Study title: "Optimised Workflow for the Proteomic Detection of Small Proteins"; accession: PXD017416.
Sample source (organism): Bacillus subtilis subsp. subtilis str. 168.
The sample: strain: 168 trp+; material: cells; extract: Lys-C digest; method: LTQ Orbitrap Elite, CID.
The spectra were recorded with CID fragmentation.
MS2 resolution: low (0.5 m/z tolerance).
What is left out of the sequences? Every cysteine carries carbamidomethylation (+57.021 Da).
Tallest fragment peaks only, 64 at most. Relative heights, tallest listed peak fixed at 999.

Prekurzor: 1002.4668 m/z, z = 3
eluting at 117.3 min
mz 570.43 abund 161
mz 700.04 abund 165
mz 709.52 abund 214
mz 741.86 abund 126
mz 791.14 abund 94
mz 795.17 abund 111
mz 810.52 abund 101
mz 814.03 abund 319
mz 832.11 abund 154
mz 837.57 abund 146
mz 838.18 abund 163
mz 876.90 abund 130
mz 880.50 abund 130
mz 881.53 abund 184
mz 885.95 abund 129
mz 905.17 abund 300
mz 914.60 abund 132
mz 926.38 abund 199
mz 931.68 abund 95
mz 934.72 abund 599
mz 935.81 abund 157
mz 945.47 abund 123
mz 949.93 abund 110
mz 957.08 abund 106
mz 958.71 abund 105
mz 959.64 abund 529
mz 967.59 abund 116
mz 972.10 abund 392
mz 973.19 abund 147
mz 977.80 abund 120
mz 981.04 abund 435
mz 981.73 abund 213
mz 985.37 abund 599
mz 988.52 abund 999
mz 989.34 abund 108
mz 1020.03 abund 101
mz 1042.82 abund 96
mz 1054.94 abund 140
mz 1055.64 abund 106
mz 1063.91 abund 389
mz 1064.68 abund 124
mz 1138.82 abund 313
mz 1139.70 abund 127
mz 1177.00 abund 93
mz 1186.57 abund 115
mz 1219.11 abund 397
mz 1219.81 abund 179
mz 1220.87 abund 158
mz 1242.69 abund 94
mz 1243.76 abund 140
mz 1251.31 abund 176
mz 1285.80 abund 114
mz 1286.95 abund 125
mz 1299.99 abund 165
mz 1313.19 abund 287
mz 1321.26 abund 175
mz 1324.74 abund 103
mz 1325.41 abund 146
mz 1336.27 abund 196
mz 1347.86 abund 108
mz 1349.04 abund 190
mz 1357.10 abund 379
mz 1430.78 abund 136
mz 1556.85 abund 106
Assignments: 880.50 [y8+]; 1138.82 [y10+ +EE]; 1324.74 [y23++]; 876.90 [b15++]; 934.72 [b16++ +D]; 1063.91 [b18++ +EE]; 709.52 [b18+++]; 741.86 [b19+++ +P]; 1321.26 [b23++]; 1357.10 [b24++ +A]; 905.17 [b24+++]; 1139.70 [y10+ iso1]
Best hit: [Carbamyl]-GTRPDTNEEIERHSSDEEPFSALAFK (35%)
Measured neutral mass: 3004.379 Da